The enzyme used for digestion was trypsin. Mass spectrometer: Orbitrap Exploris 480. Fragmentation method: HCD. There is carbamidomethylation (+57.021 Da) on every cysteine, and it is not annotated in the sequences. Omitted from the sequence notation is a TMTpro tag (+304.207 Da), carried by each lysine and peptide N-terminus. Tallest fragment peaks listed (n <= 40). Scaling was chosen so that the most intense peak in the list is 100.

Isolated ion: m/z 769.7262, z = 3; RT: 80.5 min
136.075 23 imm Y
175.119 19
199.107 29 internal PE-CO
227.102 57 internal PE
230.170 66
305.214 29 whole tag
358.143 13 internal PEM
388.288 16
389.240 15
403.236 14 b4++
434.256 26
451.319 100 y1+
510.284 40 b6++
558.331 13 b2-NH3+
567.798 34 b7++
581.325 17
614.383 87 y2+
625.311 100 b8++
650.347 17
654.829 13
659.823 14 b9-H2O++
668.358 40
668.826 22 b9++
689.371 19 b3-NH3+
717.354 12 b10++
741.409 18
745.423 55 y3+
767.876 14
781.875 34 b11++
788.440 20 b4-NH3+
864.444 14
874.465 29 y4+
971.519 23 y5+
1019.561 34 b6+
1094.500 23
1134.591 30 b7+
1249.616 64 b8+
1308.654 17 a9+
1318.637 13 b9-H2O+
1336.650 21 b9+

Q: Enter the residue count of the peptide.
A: Residue count: 14.

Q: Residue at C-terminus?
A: Lysine, K.

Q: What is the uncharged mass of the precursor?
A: 2306.157 Da, where the mass equals 3 times (m/z − 1.00728).

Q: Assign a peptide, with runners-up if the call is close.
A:
* RNMVVDDDSPEMYK [99%]

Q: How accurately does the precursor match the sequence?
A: Error +1.5 ppm vs. calculated m/z 769.7250.

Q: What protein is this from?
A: Nexilin (NEXN, Q0ZGT2), residues 349 to 362.

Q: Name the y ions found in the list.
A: y1, y2, y3, y4 and y5.